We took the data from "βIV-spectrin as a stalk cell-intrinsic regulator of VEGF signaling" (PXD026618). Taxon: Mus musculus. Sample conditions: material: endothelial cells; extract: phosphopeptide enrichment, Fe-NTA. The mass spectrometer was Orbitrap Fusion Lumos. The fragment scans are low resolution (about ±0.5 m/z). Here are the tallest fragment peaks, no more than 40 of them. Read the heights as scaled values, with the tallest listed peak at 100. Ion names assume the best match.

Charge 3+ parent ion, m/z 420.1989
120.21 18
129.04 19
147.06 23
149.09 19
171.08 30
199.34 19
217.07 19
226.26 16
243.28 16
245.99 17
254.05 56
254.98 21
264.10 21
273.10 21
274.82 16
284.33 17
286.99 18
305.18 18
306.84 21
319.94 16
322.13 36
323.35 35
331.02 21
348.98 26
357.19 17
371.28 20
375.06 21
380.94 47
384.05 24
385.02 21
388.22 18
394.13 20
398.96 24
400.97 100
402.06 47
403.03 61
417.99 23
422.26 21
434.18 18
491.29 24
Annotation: y1 at 147.06 | y3 at 305.18 | y4 at 434.18 | b2 at 254.05 | b4-H2O at 422.26 | a2 at 226.26 | a1 or y1-H2O at 129.04 | imm(F) at 120.21
Candidates:
1. RPSVS[+79.9663]FAEGTK (0.85)
2. RPS[+79.9663]VSFAEGTK (0.10)
Calculated monoisotopic mass: 1257.5755 Da
Precursor error: -0.5 ppm
Matched intensity: 18%
Cleavages seen: 4 of 10
Protein: Scavenger receptor class F member 1 (Scarf1, Q5ND28)
Observed mass: 1257.575 Da
Residues the ladder does not order: R1-P2, S3-A7, G9-T10